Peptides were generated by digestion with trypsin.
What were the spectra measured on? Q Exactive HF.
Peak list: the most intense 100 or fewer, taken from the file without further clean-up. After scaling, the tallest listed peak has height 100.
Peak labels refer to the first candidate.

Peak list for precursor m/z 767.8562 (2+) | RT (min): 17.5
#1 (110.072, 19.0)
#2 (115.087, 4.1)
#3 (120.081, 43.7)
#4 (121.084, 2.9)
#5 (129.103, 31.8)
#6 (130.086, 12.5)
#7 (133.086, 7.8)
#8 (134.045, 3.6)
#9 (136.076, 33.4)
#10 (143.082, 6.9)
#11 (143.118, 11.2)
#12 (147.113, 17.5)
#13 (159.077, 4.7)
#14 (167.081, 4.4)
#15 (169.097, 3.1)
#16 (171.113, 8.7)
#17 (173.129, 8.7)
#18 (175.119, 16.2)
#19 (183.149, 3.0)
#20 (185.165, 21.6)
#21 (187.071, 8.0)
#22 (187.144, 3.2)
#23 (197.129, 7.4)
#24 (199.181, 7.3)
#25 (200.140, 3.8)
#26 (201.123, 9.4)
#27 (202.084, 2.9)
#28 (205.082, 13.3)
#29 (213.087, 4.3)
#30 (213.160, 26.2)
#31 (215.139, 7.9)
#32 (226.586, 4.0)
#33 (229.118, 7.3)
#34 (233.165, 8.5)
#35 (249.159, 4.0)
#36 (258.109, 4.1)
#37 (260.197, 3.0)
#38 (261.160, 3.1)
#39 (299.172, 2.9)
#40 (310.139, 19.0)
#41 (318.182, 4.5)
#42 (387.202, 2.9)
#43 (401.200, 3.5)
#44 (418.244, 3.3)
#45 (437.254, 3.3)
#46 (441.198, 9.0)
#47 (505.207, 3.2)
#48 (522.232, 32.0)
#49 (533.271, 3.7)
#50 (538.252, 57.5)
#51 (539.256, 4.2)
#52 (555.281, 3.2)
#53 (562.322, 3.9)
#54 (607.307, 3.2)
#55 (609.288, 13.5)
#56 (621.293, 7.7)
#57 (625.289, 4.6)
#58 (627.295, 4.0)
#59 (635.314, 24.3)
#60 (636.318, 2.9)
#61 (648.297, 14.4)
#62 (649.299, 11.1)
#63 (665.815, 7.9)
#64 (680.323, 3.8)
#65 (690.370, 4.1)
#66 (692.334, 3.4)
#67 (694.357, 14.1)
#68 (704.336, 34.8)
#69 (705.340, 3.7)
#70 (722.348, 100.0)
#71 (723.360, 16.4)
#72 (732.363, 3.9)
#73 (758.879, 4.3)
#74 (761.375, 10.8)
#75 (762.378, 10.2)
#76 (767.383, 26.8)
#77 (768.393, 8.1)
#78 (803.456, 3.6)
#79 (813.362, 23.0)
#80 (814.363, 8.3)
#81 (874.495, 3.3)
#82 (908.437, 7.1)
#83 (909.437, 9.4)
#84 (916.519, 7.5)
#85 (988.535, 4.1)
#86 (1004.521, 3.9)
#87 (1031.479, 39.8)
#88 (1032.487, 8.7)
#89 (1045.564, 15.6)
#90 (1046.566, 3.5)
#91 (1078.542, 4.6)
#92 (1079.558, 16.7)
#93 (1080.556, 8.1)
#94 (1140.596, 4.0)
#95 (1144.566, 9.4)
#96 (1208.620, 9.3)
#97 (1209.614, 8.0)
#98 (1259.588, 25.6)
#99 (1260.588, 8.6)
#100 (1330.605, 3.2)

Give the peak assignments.
m/z 134.045: y1
m/z 205.082: y2
m/z 813.362: y8
m/z 522.232: b4
m/z 635.314: b5
m/z 722.348: b6
m/z 1031.479: b9
m/z 1144.566: b10
m/z 1259.588: b11
m/z 665.815: b12^2
m/z 187.071: y2-H2O
m/z 258.109: y3-H2O
m/z 505.207: b4-NH3
m/z 704.336: b6-H2O
m/z 401.200: b7-H2O^2
m/z 621.293: b11-H2O^2
m/z 692.334: b13-H2O^2
m/z 310.139: internal-PPD
m/z 441.198: internal-PDLD
m/z 538.252: internal-PPDLD
m/z 609.288: internal-PPDLDA
m/z 136.076: Imm-Y
m/z 539.256: internal-PPDLD isotope
m/z 636.318: b5 isotope
m/z 705.340: b6-H2O isotope
m/z 814.363: y8 isotope
m/z 1032.487: b9 isotope
m/z 1260.588: b11 isotope

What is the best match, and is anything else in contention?
RSYDISPPDLDAAD
Confidence: very high, 99%

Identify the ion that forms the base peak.
The peak at m/z 722.348 is b6: the first 6 residues (RSYDIS), charge 1+.

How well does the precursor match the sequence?
The theoretical value, m/z 767.8546, yields a relative error of +2.0 ppm.